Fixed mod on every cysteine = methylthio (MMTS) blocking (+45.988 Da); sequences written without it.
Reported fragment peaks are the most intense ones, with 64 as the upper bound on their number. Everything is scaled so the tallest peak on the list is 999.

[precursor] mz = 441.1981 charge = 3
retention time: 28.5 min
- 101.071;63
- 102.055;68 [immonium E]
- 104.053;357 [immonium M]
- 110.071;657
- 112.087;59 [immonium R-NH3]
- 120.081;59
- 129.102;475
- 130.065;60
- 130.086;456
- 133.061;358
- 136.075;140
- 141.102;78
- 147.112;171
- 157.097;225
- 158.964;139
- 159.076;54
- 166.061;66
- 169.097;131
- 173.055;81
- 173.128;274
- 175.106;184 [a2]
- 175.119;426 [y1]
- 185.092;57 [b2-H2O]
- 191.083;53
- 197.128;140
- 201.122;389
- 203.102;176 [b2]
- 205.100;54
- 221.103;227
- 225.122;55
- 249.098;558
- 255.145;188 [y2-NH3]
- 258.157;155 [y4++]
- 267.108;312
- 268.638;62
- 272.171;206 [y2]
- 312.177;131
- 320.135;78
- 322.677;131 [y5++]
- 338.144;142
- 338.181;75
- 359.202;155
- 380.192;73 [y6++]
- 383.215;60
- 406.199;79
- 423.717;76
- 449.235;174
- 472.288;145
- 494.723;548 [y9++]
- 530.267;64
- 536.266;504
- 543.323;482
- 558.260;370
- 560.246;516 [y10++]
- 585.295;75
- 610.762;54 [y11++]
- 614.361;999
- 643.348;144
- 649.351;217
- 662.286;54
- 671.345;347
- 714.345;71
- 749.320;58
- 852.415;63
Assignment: TTMGGDDESRPR [0.99]
Calculated mass: 1320.5728 Da | Precursor mass error: -0.3 ppm | Share of listed intensity explained: 24% | Backbone bonds with an ion: 8 of 11 | Organism: Saccharomyces cerevisiae
Apparently also in the isolation window: EHAALSPR, 2+, precursor 440.74. Ions: b2 267.108; b3 338.144; y3 359.202; y4 472.288; y5 543.323; y6 614.361

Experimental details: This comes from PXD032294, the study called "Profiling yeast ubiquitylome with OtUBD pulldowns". Organism of origin: Saccharomyces cerevisiae. Conditions of this sample: material: whole cell lysate, affinity pulldown eluate; medium: YPD; time: mid-exponential phase. The protein sample was treated with trypsin for digestion. MS/MS acquired on Q Exactive.